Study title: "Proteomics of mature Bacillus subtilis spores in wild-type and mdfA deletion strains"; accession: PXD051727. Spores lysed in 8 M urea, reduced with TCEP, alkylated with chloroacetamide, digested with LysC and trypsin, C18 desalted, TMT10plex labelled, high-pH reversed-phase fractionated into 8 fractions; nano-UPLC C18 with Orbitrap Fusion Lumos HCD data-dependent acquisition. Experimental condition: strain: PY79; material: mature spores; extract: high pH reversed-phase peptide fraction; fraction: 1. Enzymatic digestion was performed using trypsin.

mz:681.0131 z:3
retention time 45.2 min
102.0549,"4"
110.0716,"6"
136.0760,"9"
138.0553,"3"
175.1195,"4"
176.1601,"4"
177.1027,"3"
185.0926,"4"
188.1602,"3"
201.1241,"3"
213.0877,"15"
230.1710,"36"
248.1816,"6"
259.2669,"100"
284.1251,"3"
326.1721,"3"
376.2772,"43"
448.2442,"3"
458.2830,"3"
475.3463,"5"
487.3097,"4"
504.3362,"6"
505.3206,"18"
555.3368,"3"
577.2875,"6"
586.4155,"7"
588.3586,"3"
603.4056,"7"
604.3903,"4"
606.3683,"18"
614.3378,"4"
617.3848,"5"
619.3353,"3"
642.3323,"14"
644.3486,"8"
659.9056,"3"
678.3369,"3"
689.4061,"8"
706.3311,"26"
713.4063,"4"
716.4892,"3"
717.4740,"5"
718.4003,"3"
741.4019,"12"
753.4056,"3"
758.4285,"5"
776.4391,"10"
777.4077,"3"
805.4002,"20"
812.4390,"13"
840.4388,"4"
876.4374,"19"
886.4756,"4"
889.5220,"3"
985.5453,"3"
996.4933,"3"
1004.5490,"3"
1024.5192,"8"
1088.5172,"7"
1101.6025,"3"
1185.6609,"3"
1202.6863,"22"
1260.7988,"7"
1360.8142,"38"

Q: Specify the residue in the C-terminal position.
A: Lysine, symbol K.

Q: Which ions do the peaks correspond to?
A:
102.0549 → imm(E)
230.1710 → intact tag
284.1251 → internal APD
326.1721 → internal PDL
376.2772 → y1
448.2442 → b2
487.3097 → y2-H2O
505.3206 → y2
577.2875 → b3
588.3586 → y3-H2O
606.3683 → y3
642.3323 → b4-CH4SO
678.3369 → a4
689.4061 → y4-CH4SO
706.3311 → b4
741.4019 → b5-CH4SO
753.4056 → y4
776.4391 → y5-CH4SO
777.4077 → a5
805.4002 → b5
812.4390 → b6-CH4SO
840.4388 → y5
876.4374 → b6
889.5220 → y6-CH4SO
1004.5490 → y7-CH4SO
1024.5192 → b8-CH4SO
1088.5172 → b8
1101.6025 → y8-CH4SO

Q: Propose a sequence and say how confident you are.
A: {"[TMT6plex]-AM[Oxidation]EEVAPDLSM[Oxidation]TEK[TMT6plex]": 0.99}